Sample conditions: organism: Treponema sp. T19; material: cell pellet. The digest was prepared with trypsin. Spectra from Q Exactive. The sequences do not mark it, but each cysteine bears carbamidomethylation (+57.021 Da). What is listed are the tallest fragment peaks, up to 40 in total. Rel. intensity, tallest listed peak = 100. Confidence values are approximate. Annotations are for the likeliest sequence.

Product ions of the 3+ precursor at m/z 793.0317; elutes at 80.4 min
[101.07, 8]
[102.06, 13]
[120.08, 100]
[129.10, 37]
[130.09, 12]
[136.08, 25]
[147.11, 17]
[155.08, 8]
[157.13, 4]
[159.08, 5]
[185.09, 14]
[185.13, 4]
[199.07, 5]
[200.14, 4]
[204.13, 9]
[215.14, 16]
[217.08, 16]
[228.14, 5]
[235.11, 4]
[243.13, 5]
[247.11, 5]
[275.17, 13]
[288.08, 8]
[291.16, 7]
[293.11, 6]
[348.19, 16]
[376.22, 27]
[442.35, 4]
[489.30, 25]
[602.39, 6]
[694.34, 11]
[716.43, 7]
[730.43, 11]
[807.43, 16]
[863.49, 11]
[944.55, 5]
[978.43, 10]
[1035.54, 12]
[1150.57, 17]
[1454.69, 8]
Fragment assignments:
147.11	y1
204.13	y2
291.16	y3
348.19	y4
978.43	y10
243.13	b2
129.10	y1-H2O
130.09	y1-NH3
215.14	a2
102.06	Imm-E
120.08	Imm-F
Putative IDs:
1) IEGSGVCFPGFFTGEEDTVGSGK | 90%
Modified residues: only the fixed ones
Theoretical neutral mass: 2376.0580 Da
Precursor mass error: +6.4 ppm
Explained intensity: 45%
Bond coverage: 6 of 22
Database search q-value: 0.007
Protein match: Glycine reductase complex component B alpha and beta (HMPREF9195_00487, A0AA87TFS1)
Protein positions: 72-94
Order taken from the database: I1-E2, G3-T13, G14-V19